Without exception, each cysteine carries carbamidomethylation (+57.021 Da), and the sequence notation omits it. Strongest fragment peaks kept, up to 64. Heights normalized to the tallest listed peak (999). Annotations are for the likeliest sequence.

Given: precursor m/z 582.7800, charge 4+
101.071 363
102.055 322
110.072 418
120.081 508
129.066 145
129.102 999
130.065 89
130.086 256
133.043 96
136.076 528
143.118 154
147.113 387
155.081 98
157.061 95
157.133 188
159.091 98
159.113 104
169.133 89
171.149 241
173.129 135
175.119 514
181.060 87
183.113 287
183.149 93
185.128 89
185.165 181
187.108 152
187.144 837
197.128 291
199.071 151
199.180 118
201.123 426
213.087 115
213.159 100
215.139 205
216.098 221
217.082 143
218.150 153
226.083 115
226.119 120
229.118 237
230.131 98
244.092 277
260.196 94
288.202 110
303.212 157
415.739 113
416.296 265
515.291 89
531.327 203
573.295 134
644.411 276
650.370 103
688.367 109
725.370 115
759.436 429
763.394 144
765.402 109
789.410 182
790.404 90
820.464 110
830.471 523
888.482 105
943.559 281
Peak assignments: 830.47 y(7), 175.12 y(1), 759.44 y(6), 201.12 a(2), 110.07 imm(H), 101.07 imm(Q), 102.06 imm(E), 943.56 y(8), 644.41 y(5), 416.30 y(3), 229.12 b(2), 531.33 y(4), 415.74 y(7)^2+, 288.20 y(2), 133.04 imm(C(cam))
Possible peptides: {"LDQANHSCENSELADLDKLR": "90%"}
PTMs: only the fixed ones; Precursor mass error: +4.2 ppm; Explained intensity: 33%; Cleavages seen: 9 of 19; Protein match: Enhancer of polycomb homolog 2 (EPC2, Q52LR7); Measured neutral mass: 2327.091 Da

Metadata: The sample analysed here came from Homo sapiens. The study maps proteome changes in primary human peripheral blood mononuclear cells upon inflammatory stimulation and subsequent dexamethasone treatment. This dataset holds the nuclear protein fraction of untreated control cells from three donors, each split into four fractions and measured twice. The sample was digested using trypsin. Ion dissociation was performed by HCD.